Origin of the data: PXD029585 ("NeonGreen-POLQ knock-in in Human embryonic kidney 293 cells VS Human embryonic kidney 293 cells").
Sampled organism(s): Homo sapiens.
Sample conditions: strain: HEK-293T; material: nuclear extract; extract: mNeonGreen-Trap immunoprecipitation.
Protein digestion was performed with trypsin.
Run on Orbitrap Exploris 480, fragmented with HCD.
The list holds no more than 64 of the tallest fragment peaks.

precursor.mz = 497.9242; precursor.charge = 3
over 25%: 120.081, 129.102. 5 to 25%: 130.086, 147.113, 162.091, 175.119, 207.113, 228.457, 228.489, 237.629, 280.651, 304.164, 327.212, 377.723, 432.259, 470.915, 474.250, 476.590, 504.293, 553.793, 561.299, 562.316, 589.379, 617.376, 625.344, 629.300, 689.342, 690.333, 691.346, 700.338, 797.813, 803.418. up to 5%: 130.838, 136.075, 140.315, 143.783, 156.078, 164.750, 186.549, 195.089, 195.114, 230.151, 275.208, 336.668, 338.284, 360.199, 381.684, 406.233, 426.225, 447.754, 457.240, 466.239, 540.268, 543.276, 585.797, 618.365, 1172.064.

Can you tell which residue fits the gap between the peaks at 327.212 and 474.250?
Difference 147.038, in line with methionine (M) with oxidation (residue mass 147.035).

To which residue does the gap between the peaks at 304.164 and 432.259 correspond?
Gap: 128.095 | Match: lysine (K) | Residue mass: 128.095

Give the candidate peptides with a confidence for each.
1. RGLM[+15.9949]SQLEEKER, high, 99%

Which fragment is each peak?
175.119	y1+
237.629	b4++
304.164	y2+
327.212	b3+
336.668	y5-H2O++
432.259	y3+
457.240	b8-H2O++
466.239	b8++
474.250	b4+
476.590	parent-CH4SO+++
543.276	b5-H2O+
561.299	y4+
585.797	b10-H2O++
625.344	b6-CH4SO+
689.342	b6+
690.333	y5+
803.418	y6+

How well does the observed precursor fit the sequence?
Computed m/z 497.9243, giving -0.2 ppm error.

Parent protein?
Kinesin-like protein KIFC1 (KIFC1, Q9BW19), residues 242 to 253.

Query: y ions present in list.
y1, y2, y3, y4, y5 and y6.